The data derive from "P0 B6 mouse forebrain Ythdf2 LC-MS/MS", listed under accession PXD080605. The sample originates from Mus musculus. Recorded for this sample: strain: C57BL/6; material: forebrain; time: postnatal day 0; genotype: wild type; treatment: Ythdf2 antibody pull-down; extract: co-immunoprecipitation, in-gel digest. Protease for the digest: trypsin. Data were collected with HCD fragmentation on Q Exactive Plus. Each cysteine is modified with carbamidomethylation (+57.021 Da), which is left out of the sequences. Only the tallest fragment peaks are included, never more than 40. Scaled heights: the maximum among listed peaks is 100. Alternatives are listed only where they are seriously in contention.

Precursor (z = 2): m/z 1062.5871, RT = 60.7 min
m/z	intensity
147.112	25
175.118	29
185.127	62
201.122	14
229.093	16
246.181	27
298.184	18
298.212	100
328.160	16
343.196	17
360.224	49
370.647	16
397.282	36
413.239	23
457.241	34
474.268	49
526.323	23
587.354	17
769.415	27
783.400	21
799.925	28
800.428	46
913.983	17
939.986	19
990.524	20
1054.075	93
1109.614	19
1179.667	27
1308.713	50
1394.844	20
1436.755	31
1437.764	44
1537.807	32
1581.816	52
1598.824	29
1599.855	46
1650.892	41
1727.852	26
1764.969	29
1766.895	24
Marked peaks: 298.212 = b(3), 1054.075 = p-NH3++, 185.127 = b(2), 1581.816 = y(14)-NH3, 1308.713 = b(12), 360.224 = y(3), 474.268 = y(4), 800.428 = y(14)++ M+1, 1437.764 = b(13) M+1, 1650.892 = b(15), 397.282 = b(4), 457.241 = y(4)-NH3, 1537.807 = b(14), 1436.755 = b(13), 1764.969 = b(16), 1598.824 = y(14), 799.925 = y(14)++, 1179.667 = b(11), 769.415 = b(14)++, 246.181 = y(2), 147.112 = y(1), 526.323 = b(5), 939.986 = b(17)++, 913.983 = y(16)++, 343.196 = y(3)-NH3, 587.354 = y(5), 328.160 = NNV internal, 229.093 = NN internal
Candidate: ALIVEPSRELAEQTLNNVK (confidence 99%)
PTMs: none | Elemental formula: C92H158N26O31 | Calculated mass: 2123.1586 Da | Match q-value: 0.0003